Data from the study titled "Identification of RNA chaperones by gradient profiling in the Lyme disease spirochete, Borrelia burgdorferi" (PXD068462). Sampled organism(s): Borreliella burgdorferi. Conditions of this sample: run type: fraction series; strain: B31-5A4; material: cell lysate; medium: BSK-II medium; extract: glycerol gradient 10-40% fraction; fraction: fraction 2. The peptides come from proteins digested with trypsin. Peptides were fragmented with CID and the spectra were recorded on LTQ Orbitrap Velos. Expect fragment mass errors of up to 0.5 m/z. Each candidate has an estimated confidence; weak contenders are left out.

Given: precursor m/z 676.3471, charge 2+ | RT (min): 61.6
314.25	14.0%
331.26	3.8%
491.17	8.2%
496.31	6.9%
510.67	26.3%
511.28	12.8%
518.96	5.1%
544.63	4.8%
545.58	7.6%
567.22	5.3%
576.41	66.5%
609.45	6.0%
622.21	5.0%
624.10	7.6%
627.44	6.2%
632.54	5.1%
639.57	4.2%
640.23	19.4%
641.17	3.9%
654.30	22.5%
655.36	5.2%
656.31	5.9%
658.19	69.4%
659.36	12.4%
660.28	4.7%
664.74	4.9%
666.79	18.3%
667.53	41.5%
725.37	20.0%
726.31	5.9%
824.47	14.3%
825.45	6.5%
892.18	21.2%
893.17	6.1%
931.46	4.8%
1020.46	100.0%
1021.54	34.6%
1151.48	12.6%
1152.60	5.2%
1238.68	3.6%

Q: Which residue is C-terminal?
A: Lysine (K)

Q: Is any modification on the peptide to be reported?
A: No, none.

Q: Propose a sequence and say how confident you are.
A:
1. ISMPVVAYSGEAK - 99%

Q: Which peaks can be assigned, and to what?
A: 491.17 y5; 654.30 y6; 725.37 y7; 824.47 y8; 1020.46 y10; 510.67 y10²⁺; 1151.48 y11; 576.41 y11²⁺; 1238.68 y12; 627.44 b6; 314.25 b3-H2O; 609.45 b6-H2O; 931.46 b9-NH3; 667.53 precursor-H2O²⁺; 655.36 y6 iso1; 726.31 y7 iso1; 825.45 y8 iso1; 1021.54 y10 iso1; 1152.60 y11 iso1

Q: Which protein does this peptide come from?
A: PTS system, cellobiose-specific IIA component (H7C637), residues 15 to 27.

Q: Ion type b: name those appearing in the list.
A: b6.

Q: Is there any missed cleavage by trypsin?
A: Zero missed sites.